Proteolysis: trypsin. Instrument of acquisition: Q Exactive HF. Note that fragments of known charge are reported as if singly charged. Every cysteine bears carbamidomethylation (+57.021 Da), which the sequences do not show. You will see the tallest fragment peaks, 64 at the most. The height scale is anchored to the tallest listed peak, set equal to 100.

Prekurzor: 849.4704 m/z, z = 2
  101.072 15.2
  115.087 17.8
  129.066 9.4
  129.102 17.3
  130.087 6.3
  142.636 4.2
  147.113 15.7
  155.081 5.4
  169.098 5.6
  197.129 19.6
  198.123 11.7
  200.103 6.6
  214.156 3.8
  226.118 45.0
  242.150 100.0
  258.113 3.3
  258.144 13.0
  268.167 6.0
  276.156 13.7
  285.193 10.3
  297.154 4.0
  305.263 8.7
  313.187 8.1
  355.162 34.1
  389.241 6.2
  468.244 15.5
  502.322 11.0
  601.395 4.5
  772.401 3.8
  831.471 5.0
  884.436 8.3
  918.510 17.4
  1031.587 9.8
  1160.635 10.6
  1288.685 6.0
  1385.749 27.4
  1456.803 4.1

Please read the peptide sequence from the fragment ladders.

The precursor ion at m/z 849.4704 carries charge 2+, so its neutral mass is 1696.926 Da.

Stepping through the y ions from the C-terminus, beginning from water plus a proton (19.018):
y1 147.113: +128.095 = K
y2 276.156: +129.043 = E
y3 389.241: +113.085 = L/I
y4 502.322: +113.081 = L/I
y5 601.395: +99.073 = V
y7 831.471: +230.076 = maybe E + T; order not shown
y8 918.510: +87.039 = S
y9 1031.587: +113.077 = L/I
y10 1160.635: +129.048 = E
y11 1288.685: +128.050 = Q
y12 1385.749: +97.064 = P
y13 1456.803: +71.054 = A
Step from the last y ion to MH+: 241.13 = maybe L/I + Q; order not shown

b-ion ladder, read starting at the N-terminus, from a single proton (1.007):
b 129.066: +128.059 = maybe Q, or A + G; order not shown
b 242.150: +113.084 = L/I
b 313.187: +71.037 = A

These singly charged ions give only part of the sequence: [gap 128.059]LAPQELS[gap 230.076]VLLEK. Each L may be isoleucine.

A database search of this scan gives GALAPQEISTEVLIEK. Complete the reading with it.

128.059 = GA (calculated 128.059)
230.076 = TE (calculated 230.090)
Whole peptide: calculated 1696.925 Da, measured 1696.926.

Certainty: near certain
Fragment ions: {"101.072": "a2", "129.066": "b2", "129.102": "y1-H2O", "130.087": "y1-NH3", "147.113": "y1", "169.098": "int. AP", "198.123": "int. PQ-CO", "214.156": "a3", "226.118": "int. PQ", "242.150": "b3", "258.144": "y2-H2O", "276.156": "y2", "285.193": "a4", "297.154": "int. APQ", "313.187": "b4", "355.162": "int. PQE", "389.241": "y3", "468.244": "int. PQEI", "502.322": "y4", "601.395": "y5", "831.471": "y7", "918.510": "y8", "1031.587": "y9", "1160.635": "y10", "1288.685": "y11", "1385.749": "y12", "1456.803": "y13"}